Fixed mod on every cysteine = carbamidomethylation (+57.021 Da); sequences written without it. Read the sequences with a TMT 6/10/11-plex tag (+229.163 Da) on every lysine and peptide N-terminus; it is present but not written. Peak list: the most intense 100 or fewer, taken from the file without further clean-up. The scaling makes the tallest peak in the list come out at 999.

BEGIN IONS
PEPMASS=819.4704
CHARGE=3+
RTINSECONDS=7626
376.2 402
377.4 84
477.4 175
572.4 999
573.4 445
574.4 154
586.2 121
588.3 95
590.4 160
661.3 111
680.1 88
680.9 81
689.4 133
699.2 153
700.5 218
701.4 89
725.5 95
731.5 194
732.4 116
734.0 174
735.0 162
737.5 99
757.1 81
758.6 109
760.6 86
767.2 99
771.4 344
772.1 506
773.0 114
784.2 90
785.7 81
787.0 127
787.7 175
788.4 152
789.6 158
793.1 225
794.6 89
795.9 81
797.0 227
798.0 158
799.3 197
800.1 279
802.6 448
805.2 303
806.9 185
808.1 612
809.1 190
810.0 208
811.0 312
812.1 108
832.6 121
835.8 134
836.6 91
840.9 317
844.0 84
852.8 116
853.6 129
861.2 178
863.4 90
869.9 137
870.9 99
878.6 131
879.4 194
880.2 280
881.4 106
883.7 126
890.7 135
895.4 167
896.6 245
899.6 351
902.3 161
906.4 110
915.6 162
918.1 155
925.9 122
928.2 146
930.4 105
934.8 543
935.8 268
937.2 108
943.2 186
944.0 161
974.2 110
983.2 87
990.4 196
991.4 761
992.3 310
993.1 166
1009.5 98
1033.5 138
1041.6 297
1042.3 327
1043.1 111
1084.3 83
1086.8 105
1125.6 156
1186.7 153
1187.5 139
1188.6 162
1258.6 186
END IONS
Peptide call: DLQLSGFPVAGNLQSQPVK
Estimated confidence: 99%
Other contenders: none in contention
Modifications: only the fixed ones
Elemental formula: C105[13C]8H184N26[15N]2O32
Theoretical neutral mass: 2455.3841 Da
Error: +2.2 ppm
Bonds covered: 9 of 18
Assigned peaks:
| m/z | ion |
|---|---|
| 376.2 | y1 |
| 377.4 | y1 13C |
| 572.4 | y3 |
| 573.4 | y3 13C |
| 586.2 | b3 |
| 700.5 | y4 |
| 701.4 | y4 13C |
| 734.0 | y12^2+ |
| 771.4 | b13^2+ |
| 787.7 | y5 |
| 879.4 | y15^2+ or b15^2+ |
| 915.6 | y6 |
| 943.2 | b16^2+ |
| 990.4 | b7 |
| 991.4 | b17^2+ |
| 1186.7 | b9 |
| 1187.5 | b9 13C |

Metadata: The study's record names Homo sapiens and Mus musculus. The sample: material: hippocampus; tmt channels: Ubqln2 knockout and wild type littermates mixed; method: TMT10-plex SPS-MS3, Orbitrap Fusion; fraction: 1. Protease: trypsin. The peptide ions were fragmented by CID. MS2 resolution: low (0.5 m/z tolerance).